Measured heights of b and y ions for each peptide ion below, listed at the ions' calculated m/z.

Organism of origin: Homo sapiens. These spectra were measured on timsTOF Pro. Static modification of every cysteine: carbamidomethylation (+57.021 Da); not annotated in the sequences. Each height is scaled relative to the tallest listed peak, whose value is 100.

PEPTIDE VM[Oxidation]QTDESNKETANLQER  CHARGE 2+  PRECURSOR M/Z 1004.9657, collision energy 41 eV
432.220	89	y3
591.244	96	b5
659.347	98	y5
831.432	100	y7
921.362	74	b8
1049.457	62	b9
1418.687	45	y12

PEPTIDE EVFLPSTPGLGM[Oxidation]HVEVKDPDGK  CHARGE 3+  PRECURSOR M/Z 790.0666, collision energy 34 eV
229.118	44	b2
319.161	39	y3
376.187	100	b3
416.214	36	y4
489.271	17	b4
659.336	24	y6
720.861	31	y13++
758.404	38	y7
797.898	6	y15++
940.465	73	y18++
997.007	51	y19++
1070.541	30	y20++

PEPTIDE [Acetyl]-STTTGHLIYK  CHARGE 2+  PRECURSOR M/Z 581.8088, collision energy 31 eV
231.098	44	b2
310.176	100	y2
332.145	32	b3
423.260	21	y3
433.193	53	b4
490.214	40	b5
536.344	79	y4
627.273	61	b6
673.403	16	y5
730.425	64	y6
740.357	59	b7
831.472	93	y7
853.441	30	b8
932.520	98	y8
1016.505	27	b9
1033.568	28	y9

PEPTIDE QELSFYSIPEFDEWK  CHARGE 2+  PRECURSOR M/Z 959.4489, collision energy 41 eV
258.108	49	b2
333.192	53	y2
371.193	63	b3
458.225	38	b4
462.235	26	y3
577.262	28	y4
605.293	22	b5
724.330	24	y5
768.356	45	b6
853.373	27	y6
855.388	30	b7
950.425	100	y7
968.472	44	b8
1063.510	42	y8
1065.525	15	b9
1150.542	34	y9
1194.568	21	b10
1313.605	28	y10
1460.673	8	y11
1547.705	27	y12
1660.789	19	y13

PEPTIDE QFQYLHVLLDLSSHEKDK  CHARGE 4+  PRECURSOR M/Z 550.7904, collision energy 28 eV
262.140	50	y2
276.134	73	b2
328.672	73	y5++
390.235	37	y3
404.193	22	b3
415.704	58	y7++
472.246	100	y8++
519.277	96	y4
529.759	67	y9++
586.301	56	y10++
642.843	33	y11++
656.336	39	y5
680.340	39	b5
692.378	43	y12++
743.368	59	y6
760.907	39	y13++
817.399	37	b6
830.400	31	y7
898.981	53	y15++
916.468	32	b7
943.484	25	y8
1058.511	19	y9
1171.595	17	y10